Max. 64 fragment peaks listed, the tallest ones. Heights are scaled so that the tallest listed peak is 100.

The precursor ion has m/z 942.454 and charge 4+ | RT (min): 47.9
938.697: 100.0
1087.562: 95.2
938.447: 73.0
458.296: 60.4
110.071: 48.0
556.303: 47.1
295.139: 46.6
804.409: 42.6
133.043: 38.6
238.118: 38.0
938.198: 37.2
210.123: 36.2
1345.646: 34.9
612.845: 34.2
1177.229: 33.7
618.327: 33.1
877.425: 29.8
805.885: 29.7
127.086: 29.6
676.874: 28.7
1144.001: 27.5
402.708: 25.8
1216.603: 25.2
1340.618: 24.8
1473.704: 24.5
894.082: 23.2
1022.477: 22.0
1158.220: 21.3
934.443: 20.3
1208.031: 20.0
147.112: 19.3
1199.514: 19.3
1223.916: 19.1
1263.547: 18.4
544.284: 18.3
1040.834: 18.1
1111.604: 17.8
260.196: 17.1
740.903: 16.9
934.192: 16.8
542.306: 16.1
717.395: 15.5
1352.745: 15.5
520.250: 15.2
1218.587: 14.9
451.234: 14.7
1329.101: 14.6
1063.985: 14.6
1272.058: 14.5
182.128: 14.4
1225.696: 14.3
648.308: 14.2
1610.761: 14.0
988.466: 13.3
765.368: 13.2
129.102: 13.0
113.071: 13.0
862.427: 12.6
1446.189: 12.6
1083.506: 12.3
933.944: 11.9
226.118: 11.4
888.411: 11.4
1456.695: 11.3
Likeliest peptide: PQS[Dehydrated]PQQRPPLLQQC[Carbamidomethyl]C[Carbamidomethyl]NELHQEEPLC[Carbamidomethyl]VC[Carbamidomethyl]PTLK - probable, 85%
Modifications: dehydration on S3, carbamidomethylation on C14, carbamidomethylation on C15, carbamidomethylation on C25 and carbamidomethylation on C27
Formula: C159H256N48O50S4
Matched intensity: 80%
Cleavages seen: 24 of 30
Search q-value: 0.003
Measured neutral mass: 3765.787 Da
Ions assigned: 110.071 = H immonium | 129.102 = y1-H2O | 133.043 = C(cam) immonium | 147.112 = y1 | 226.118 = b2 | 260.196 = y2 | 295.139 = b3 | 402.708 = b7^2+ | 451.234 = b8^2+ | 458.296 = y4 | 520.250 = b5 | 544.284 = y9^2+ | 556.303 = b10^2+ | 612.845 = b11^2+ | 618.327 = y5 | 648.308 = b6 | 676.874 = b12^2+ | 717.395 = y6 | 740.903 = b13^2+ | 765.368 = b19^3+ | 804.409 = b7 | 805.885 = y13^2+ | 862.427 = y14^2+ | 877.425 = y7 | 894.082 = b22^3+ | 938.198 = parent-NH3^4+ | 938.447 = parent-NH3^4+ isotope | 938.697 = parent-NH3^4+ 2nd isotope | 988.466 = y24^3+ | 1022.477 = b17^2+ | 1063.985 = y17^2+ | 1087.562 = y9 | 1111.604 = b10 | 1144.001 = y18^2+ | 1158.220 = y28^3+ | 1199.514 = y19-NH3^2+ | 1208.031 = y19^2+ | 1216.603 = y10 | 1223.916 = y30^3+ | 1263.547 = y20-NH3^2+ | 1272.058 = y20^2+ | 1340.618 = b22^2+ | 1345.646 = y11 | 1352.745 = b12 | 1473.704 = y12 | 1610.761 = y13

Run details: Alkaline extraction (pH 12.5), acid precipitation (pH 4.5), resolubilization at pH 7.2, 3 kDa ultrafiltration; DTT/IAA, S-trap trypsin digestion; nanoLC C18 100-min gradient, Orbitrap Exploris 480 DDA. Recorded for this sample: organism: Brassica napus; material: rapeseed protein isolate; extract: alkaline extraction, acid precipitation, soluble at pH 7.2, ultrafiltration 3 kDa. Digestion protease: trypsin. Recorded with HCD fragmentation (instrument: Orbitrap Exploris 480).